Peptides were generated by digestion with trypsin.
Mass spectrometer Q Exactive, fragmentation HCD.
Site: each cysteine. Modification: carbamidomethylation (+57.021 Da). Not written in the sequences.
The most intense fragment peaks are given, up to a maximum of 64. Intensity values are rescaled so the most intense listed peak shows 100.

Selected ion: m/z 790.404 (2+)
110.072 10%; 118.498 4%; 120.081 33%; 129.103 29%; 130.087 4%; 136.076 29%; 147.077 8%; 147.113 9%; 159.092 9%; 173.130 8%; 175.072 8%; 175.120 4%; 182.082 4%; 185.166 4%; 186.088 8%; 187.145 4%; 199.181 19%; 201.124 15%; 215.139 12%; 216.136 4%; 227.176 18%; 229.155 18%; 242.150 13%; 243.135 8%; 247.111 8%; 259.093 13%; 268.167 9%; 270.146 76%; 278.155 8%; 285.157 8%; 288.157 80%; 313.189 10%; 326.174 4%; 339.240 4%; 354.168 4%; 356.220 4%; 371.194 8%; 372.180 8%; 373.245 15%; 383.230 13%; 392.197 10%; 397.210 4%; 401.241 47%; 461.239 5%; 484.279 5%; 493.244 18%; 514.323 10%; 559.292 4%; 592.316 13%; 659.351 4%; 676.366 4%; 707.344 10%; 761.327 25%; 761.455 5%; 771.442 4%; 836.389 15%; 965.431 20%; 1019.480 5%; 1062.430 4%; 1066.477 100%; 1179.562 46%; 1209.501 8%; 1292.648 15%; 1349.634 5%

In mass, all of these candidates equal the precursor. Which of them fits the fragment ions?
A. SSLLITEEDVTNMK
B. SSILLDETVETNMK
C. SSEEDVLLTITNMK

Option A. Matches (b and y ions) = 15 for A, 11 for B and 5 for C.

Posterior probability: 0.99
Marked peaks:
147.113  y1
278.155  y2
392.197  y3
493.244  y4
592.316  y5
707.344  y6
836.389  y7
965.431  y8
1066.477  y9
1179.562  y10
1292.648  y11
175.072  b2
288.157  b3
401.241  b4
514.323  b5
129.103  y1-18
130.087  y1-17
270.146  b3-18
383.230  b4-18
147.077  a2
373.245  a4
173.130  int SL-28
187.145  int IT-28
199.181  int LL-28
201.124  int SL
215.139  int IT
227.176  int LL
259.093  int EE